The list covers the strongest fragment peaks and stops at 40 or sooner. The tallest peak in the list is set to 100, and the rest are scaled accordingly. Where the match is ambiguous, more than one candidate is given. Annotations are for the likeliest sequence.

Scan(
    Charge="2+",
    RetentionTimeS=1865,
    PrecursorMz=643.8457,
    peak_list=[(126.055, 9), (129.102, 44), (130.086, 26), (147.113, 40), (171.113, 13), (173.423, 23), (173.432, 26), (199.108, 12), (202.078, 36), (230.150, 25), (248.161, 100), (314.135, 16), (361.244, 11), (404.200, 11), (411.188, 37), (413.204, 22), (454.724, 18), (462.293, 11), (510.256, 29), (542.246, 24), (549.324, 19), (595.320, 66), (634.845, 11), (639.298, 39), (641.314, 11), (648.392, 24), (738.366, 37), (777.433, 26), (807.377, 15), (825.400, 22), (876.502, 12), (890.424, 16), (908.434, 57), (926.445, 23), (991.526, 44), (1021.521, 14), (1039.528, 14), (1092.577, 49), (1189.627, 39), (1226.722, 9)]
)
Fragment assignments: y1-H2O = 129.102, y1-NH3 = 130.086, y1 = 147.113, int(PT-CO) = 171.113, int(PT) = 199.108, y2-H2O = 230.150, y2 = 248.161, int(PTD) = 314.135, y3 = 361.244, b4 = 411.188, int(PTDV) = 413.204, y4 = 462.293, b5 = 510.256, int(PTDVE) = 542.246, y5 = 549.324, y11²⁺ = 595.320, precursor-H2O²⁺ = 634.845, b6 = 639.298, int(PTDVEV) = 641.314, y6 = 648.392, b7 = 738.366, y7 = 777.433, b8 = 825.400, y8 = 876.502, b9-H2O = 908.434, b9 = 926.445, y9 = 991.526, b10-H2O = 1021.521, b10 = 1039.528, y10 = 1092.577, y11 = 1189.627
Proposed peptides:
  PPTDVEVSTITK 0.99
Bond coverage: 11 of 11
Precursor neutral mass: 1285.677 Da

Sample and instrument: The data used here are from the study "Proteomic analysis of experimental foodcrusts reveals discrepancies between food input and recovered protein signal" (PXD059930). Peptides were generated by digestion with trypsin. The spectra come from Orbitrap Fusion, and fragmentation was by HCD.